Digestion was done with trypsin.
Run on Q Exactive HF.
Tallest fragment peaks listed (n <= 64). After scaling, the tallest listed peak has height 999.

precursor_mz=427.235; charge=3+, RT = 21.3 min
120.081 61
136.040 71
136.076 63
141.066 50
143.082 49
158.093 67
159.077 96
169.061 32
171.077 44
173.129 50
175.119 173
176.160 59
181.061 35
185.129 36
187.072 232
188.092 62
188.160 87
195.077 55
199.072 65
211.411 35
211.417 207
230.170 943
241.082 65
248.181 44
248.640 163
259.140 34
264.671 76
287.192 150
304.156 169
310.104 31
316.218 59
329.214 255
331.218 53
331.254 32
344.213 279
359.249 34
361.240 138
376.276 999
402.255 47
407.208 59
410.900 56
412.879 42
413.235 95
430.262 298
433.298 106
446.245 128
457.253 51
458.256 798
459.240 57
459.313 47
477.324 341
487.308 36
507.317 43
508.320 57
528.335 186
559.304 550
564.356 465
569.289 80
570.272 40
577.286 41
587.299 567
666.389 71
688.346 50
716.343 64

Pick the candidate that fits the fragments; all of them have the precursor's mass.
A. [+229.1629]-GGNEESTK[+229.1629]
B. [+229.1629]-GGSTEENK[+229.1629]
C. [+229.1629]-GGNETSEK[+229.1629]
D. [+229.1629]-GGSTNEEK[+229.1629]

It is A, [+229.1629]-GGNEESTK[+229.1629]. Matches (b and y ions) = 8 for A, 3 for B, 6 for C and 3 for D.

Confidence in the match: confident
Peak assignments:
230.170	cleaved tag
287.192	b1
316.218	a2
344.213	b2
359.249	y1-NH3
376.276	y1
430.262	a3
458.256	b3
459.313	y2-H2O
477.324	y2
559.304	a4
564.356	y3
569.289	b4-H2O
570.272	b4-NH3
587.299	b4
688.346	a5
716.343	b5